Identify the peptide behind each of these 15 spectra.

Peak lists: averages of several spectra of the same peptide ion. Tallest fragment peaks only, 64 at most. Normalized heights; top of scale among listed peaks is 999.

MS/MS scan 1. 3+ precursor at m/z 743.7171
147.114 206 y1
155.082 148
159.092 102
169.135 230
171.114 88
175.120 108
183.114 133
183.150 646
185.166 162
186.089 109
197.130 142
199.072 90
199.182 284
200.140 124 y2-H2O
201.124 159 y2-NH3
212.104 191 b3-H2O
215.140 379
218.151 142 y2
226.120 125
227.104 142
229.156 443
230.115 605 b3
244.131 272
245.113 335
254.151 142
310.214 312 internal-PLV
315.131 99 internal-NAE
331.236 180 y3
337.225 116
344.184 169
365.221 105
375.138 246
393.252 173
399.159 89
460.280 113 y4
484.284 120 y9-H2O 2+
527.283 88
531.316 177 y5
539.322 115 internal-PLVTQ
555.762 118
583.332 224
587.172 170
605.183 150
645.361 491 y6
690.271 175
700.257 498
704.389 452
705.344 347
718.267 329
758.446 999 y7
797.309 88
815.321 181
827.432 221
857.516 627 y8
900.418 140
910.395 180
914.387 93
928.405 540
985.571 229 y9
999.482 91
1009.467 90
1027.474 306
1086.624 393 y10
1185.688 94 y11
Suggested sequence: AGTGC[Carbamidomethyl]GGC[Carbamidomethyl]IPLVTQVLNAELAK 99%
Mods: carbamidomethylation on C5 and carbamidomethylation on C8 | Matched intensity: 36% | Residues the ladder does not order: A1-T3, G4-L11

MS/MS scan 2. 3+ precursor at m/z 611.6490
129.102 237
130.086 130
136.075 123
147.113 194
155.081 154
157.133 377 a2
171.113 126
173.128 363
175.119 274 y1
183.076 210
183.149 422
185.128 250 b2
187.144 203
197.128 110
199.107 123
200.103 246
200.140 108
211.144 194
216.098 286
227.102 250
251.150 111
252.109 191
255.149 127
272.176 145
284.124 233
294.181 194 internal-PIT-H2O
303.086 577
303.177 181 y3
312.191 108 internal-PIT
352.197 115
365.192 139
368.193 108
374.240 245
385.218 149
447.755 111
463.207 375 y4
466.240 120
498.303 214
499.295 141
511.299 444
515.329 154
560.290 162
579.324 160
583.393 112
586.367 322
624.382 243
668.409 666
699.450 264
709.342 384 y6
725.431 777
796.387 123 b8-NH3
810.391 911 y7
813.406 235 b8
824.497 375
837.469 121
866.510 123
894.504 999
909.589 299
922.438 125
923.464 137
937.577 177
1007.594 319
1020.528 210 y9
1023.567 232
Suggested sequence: ALSQVANEPITVFC[Carbamidomethyl]AGR 99%
Mods: carbamidomethylation on C14 | Matched intensity: 23% | Residues the ladder does not order: A1-L2, S3-E8, P9-I10, V12-F13, A15-G16

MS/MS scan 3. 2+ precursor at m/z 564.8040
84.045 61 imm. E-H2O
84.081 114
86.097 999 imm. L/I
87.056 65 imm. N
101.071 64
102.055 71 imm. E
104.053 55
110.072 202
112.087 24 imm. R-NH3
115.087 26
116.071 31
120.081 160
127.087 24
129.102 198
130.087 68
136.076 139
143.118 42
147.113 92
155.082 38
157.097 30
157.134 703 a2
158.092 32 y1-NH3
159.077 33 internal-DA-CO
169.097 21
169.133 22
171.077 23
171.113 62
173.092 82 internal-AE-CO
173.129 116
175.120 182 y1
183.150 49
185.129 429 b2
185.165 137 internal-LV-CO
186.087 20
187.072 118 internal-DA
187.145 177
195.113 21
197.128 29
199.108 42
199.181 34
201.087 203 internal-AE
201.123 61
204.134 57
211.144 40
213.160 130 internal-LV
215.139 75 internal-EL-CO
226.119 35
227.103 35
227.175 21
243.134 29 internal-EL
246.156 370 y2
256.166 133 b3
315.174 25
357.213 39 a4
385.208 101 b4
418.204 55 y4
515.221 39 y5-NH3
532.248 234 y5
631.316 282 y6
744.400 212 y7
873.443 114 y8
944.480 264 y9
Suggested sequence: AIAELVNGDAR 99%
Mods: none | Matched intensity: 71% | Residues the ladder does not order: A1-I2, G8-D9

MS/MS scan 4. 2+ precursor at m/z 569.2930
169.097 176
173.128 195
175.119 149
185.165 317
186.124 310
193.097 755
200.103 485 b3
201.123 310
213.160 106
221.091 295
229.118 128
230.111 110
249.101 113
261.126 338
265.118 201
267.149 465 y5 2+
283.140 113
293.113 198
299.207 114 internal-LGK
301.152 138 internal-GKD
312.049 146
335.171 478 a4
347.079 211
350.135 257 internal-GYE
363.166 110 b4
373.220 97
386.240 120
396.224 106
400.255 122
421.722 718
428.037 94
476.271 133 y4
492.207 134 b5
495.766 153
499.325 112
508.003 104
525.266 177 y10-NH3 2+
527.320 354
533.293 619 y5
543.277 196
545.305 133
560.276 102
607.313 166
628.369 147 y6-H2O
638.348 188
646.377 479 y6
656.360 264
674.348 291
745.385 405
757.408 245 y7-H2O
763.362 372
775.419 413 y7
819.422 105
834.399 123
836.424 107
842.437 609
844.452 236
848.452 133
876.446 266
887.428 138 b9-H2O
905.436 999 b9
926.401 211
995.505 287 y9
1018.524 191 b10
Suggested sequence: AAGYELGKDIT 99%
Mods: none | Matched intensity: 37% | Residues the ladder does not order: K8-D9

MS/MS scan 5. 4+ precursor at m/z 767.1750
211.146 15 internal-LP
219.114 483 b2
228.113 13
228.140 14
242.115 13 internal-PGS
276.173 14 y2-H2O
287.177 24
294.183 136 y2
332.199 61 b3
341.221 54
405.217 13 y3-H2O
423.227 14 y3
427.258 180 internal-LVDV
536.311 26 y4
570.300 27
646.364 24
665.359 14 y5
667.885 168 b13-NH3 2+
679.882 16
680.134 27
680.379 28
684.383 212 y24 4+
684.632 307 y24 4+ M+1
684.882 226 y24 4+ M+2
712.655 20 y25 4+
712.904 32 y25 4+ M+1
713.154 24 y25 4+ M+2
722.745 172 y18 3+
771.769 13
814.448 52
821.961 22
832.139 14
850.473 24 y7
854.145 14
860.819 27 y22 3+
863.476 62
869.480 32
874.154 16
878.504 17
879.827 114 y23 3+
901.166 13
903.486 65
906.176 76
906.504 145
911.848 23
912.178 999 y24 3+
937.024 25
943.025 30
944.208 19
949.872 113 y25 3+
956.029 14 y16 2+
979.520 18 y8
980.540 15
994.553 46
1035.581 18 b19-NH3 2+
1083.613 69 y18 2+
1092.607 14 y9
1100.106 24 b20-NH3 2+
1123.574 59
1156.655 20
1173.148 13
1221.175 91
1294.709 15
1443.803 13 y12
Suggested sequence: AFLPGSLVDVRPVRDTLHLEGKELEFK 99%
Mods: none | Matched intensity: 76% | Residues the ladder does not order: A1-F2, S6-D9, V10-R11, P12-D15, T16-H18, G21-K22, F26-K27

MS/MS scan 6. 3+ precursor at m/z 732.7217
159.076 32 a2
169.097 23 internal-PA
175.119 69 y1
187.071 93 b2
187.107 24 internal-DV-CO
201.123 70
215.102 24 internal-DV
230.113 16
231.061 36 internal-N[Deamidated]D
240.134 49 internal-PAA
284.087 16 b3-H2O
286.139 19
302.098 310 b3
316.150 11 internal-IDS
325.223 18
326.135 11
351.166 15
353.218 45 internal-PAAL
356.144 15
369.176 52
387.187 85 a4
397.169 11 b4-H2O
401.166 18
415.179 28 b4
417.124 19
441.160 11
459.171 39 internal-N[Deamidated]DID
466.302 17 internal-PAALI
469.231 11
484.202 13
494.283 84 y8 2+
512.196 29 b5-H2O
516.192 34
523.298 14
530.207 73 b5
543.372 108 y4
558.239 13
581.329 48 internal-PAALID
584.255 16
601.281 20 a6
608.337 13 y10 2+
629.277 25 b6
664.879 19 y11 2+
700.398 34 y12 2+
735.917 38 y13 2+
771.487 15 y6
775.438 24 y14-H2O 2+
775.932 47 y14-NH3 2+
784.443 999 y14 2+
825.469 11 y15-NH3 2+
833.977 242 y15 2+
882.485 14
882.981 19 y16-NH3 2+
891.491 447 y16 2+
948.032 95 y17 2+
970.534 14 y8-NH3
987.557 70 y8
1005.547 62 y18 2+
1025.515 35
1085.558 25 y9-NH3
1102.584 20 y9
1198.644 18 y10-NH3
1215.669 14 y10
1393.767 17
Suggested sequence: AN[Deamidated]DIDVPAALIDSEIDVLRR 99%
Mods: deamidation on N2 | Matched intensity: 89% | Residues the ladder does not order: A1-N2, S13-E14, I15-D16, V17-R19

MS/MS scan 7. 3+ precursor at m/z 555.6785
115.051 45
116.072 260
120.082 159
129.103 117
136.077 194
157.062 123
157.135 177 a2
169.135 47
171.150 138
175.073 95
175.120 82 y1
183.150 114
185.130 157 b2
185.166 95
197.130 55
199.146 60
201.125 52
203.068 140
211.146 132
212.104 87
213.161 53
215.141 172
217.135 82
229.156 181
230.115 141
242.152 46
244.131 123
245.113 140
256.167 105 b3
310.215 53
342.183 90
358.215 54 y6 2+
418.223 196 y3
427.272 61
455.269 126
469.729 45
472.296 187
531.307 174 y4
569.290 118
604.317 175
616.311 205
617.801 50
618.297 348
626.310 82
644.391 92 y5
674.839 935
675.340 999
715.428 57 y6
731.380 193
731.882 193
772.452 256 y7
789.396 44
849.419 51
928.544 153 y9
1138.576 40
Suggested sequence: ALAVGVILGVGALIGWR 99%
Mods: none | Matched intensity: 18% | Residues the ladder does not order: A1-L2, V4-L8, G9-V10, G15-W16

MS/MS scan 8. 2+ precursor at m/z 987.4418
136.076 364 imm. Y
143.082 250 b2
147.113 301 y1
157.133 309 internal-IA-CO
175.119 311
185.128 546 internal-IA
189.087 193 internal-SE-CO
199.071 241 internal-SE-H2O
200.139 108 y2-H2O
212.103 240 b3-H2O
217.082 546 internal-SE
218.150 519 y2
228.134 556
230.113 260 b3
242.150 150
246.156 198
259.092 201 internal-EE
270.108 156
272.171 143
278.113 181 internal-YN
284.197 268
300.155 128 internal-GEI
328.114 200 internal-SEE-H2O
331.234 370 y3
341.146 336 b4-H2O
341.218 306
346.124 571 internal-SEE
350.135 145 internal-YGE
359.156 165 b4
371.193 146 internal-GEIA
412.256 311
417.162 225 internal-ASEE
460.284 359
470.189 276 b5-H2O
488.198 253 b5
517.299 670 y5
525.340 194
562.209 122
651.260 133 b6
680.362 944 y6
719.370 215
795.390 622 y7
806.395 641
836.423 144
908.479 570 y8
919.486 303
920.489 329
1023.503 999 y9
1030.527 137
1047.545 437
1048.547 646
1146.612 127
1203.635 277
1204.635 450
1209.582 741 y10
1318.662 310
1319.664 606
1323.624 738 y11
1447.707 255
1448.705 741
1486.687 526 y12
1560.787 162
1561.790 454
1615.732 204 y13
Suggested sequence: AASEEYNWDLN[Deamidated]YGEIAK 99%
Mods: deamidation on N11 | Matched intensity: 59% | Residues the ladder does not order: G13-E14

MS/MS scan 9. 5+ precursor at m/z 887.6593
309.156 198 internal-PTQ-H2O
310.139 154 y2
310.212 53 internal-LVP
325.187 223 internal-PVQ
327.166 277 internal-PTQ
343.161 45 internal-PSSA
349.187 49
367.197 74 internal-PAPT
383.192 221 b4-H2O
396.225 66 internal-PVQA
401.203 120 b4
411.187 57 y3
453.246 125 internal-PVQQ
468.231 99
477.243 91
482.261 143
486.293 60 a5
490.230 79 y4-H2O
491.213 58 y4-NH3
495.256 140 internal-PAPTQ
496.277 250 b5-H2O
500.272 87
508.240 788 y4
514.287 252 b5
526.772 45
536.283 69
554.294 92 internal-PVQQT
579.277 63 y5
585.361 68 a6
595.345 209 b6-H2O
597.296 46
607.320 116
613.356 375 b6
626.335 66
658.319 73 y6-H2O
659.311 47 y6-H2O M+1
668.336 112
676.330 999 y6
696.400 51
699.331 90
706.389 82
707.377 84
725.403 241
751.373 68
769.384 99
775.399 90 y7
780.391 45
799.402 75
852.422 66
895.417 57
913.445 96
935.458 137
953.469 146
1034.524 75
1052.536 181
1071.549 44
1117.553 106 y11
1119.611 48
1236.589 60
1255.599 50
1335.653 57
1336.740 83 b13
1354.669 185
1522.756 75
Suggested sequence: ADLTLVPVQQTAVPVQASGGATTTVPSTSPTQVNPSSAVPAPTQY 90%
Mods: none | Matched intensity: 64% | Residues the ladder does not order: A1-T4, P7-V13, P14-N34, P35-A38, Q44-Y45

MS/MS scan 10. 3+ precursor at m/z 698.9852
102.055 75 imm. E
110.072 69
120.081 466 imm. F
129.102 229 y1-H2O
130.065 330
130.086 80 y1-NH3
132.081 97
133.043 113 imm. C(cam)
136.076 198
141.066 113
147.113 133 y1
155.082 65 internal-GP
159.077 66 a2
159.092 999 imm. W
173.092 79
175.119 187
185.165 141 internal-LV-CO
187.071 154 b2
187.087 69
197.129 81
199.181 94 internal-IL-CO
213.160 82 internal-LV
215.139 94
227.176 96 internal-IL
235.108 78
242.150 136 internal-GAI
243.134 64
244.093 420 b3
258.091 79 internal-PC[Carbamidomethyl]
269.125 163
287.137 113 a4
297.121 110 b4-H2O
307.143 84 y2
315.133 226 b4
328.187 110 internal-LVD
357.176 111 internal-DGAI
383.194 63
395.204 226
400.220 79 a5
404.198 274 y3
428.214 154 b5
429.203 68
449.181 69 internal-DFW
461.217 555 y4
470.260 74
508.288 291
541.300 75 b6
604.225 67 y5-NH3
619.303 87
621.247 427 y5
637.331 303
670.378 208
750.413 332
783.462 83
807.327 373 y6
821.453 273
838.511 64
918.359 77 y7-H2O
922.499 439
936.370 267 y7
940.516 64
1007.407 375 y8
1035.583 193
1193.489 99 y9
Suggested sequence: ADGAILVDFWAEWC[Carbamidomethyl]GPC[Carbamidomethyl]K 99%
Mods: carbamidomethylation on C14 and carbamidomethylation on C17 | Matched intensity: 62% | Residues the ladder does not order: A1-D2, V7-F9

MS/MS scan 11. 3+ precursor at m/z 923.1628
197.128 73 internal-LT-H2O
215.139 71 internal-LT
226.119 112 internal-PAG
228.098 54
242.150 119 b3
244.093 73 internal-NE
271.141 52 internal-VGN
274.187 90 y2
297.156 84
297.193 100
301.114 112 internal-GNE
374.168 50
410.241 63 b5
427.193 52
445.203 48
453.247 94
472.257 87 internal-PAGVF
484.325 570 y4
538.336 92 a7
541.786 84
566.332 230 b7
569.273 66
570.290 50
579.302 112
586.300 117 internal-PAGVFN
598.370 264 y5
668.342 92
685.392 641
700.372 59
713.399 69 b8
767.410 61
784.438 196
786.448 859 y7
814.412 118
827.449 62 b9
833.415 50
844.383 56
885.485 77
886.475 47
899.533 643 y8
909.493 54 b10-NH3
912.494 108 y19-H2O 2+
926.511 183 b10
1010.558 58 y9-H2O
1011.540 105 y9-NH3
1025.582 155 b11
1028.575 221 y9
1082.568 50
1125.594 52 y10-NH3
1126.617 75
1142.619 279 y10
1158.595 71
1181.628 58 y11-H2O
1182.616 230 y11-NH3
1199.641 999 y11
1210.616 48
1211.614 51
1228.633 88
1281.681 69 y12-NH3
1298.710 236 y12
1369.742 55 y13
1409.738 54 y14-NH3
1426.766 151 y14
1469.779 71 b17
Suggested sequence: AGIPAGVFNVVTGSAGAVGNELTSNPLVR 99%
Mods: none | Matched intensity: 73% | Residues the ladder does not order: A1-I3, P4-A5, G6-V7, T12-A15, T23-S24, P26-L27, V28-R29

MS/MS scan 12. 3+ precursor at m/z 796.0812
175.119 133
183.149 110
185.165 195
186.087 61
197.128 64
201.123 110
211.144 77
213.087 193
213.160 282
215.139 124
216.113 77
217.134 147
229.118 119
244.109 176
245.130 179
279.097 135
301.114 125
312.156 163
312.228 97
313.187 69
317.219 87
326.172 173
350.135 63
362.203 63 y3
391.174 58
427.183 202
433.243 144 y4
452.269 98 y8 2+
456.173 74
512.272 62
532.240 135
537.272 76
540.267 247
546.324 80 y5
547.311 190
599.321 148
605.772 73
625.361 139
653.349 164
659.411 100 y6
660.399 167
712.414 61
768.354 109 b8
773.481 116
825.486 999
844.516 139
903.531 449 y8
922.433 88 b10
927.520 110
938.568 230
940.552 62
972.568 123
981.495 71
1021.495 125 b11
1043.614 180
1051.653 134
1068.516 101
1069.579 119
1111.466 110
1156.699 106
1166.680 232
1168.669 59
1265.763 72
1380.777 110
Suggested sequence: AGLPNEDAPGVYDALPFLIANTK 90%
Mods: none | Matched intensity: 14% | Residues the ladder does not order: A1-A8, P9-G10, Y12-L15, P16-F17, N21-K23

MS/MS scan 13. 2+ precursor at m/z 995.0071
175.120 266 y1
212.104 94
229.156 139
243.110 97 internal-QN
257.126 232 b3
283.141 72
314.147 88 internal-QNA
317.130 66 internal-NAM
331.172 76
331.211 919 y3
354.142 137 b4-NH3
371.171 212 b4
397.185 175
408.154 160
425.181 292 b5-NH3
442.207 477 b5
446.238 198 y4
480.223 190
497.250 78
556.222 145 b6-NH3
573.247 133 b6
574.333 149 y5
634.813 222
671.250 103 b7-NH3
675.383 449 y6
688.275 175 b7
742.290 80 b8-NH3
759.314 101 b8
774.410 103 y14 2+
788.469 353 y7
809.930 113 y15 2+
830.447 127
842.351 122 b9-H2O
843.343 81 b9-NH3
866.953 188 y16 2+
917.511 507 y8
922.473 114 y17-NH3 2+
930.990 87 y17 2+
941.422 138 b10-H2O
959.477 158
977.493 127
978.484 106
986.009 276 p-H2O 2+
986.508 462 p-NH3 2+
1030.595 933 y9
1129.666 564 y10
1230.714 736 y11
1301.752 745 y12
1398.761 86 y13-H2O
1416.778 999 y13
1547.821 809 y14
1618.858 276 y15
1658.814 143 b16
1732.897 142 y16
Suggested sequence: AGQNAMDATVLEITKDGVR 99%
Mods: none | Matched intensity: 88% | Residues the ladder does not order: A1-G2, G17-V18

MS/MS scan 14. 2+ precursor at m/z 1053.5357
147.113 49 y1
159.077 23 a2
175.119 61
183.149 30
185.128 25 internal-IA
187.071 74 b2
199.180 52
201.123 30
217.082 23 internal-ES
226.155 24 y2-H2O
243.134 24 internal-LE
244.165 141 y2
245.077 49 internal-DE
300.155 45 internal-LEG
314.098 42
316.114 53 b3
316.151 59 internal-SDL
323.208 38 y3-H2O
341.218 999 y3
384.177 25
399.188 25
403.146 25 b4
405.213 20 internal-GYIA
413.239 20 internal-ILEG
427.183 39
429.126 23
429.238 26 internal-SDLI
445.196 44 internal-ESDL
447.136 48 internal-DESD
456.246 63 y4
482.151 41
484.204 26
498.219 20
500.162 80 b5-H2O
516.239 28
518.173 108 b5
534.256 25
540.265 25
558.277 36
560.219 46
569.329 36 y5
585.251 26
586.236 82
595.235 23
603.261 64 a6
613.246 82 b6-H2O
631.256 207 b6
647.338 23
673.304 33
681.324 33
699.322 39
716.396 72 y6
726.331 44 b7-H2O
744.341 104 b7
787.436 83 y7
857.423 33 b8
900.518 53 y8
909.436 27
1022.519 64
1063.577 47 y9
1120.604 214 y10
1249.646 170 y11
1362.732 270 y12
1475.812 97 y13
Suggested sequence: ADESDLILEGYIAFLDPPK 99%
Mods: none | Matched intensity: 80% | Residues the ladder does not order: A1-D2

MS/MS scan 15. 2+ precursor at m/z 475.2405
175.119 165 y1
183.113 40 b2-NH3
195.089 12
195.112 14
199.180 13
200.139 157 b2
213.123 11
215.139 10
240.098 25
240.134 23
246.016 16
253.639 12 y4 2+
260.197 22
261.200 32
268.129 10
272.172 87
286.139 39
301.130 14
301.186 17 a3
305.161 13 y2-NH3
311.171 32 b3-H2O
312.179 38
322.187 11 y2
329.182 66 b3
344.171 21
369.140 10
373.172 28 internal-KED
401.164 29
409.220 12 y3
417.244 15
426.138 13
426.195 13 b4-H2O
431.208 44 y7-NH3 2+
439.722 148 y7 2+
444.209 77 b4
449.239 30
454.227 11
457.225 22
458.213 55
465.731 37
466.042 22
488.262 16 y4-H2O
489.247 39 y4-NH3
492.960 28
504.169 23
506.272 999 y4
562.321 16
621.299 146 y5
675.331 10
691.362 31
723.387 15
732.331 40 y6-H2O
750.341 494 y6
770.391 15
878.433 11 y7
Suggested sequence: AKEDPSFR 99%
Mods: none | Matched intensity: 77% | Residues the ladder does not order: none

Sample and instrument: The sample comes from Escherichia coli. Tandem mass spectra were obtained by HCD.